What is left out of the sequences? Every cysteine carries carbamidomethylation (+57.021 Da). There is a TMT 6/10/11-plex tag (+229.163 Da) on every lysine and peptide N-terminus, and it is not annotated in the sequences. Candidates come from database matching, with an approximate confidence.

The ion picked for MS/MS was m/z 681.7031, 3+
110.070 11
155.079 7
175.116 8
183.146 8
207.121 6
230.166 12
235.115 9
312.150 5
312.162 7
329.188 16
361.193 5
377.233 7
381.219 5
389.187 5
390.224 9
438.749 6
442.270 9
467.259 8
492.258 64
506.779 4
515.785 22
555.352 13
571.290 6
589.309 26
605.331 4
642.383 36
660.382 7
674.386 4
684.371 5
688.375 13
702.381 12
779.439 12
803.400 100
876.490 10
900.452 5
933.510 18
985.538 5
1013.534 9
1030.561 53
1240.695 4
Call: FDPVDPLPGPHSLLPGR [0.99]
Modifications: only the fixed ones
Molecular formula: C92[13C]4H148N23[15N]O25
Theoretical neutral mass: 2042.1152 Da
Intensity explained: 92%
Cleavages seen: 15 of 16
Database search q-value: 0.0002
From protein: F-box only protein 7 (Fbxo7, Q3U7U3)
Taxon: Mus musculus
Neutral mass: 2042.087 Da
Order not shown by the fragments: P15-G16
Ions assigned:
  110.070 imm. H
  155.079 internal PG
  175.116 y1
  207.121 internal PH-CO
  230.166 cleaved tag
  235.115 internal PH
  312.150 internal DPV
  312.162 y3-NH3
  329.188 y3
  377.233 b1
  381.219 y7-H2O^2+
  389.187 internal PGPH
  390.224 y7^2+
  438.749 y8^2+
  442.270 y4
  467.259 y9^2+
  492.258 b2
  506.779 y10-H2O^2+
  515.785 y10^2+
  555.352 y5
  589.309 b3
  642.383 y6
  660.382 a4
  688.375 b4
  779.439 y7
  803.400 b5
  876.490 y8
  900.452 b6
  933.510 y9
  985.538 a7
  1013.534 b7
  1030.561 y10
  1240.695 y12

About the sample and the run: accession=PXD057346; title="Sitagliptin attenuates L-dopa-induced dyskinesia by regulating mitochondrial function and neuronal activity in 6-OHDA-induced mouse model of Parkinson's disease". This one is from Mus musculus. Experimental condition: run type: fraction series; material: striatum; mixed conditions: vehicle + L-dopa and sitagliptin + L-dopa; fraction: fraction 07. Digestion: trypsin. Fragmentation: HCD; instrument: Orbitrap Exploris 240.